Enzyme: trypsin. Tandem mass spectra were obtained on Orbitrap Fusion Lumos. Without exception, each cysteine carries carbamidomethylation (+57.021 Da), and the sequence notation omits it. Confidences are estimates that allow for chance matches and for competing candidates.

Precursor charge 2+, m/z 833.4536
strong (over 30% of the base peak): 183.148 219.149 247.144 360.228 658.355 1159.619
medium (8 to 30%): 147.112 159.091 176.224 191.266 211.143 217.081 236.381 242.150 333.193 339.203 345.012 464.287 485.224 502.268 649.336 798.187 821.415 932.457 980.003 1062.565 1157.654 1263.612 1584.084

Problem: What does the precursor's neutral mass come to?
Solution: It is 1664.893 Da, since (m/z − 1.00728) × 2 gives that value.

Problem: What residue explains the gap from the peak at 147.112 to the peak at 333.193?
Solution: The gap equals 186.081 and corresponds to tryptophan (W), which has a residue mass of 186.079.

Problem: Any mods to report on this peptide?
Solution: None.

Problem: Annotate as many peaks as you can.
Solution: y1 147.112, imm(W) 159.091, internal PI-CO 183.148, internal PI 211.143, a2 219.149, internal IQ 242.150, b2 247.144, y2 333.193, internal PIQ 339.203, b3 360.228, internal PIQY 502.268, y5 658.355, y6 821.415, y7-NH3 932.457, y8 1062.565, y9 1159.619

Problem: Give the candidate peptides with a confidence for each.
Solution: FVIFPIQYPDIWK
Certainty: secure, 99%

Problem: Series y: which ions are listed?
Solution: y1, y2, y5, y6, y8 and y9.

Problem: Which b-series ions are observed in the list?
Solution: b2 and b3.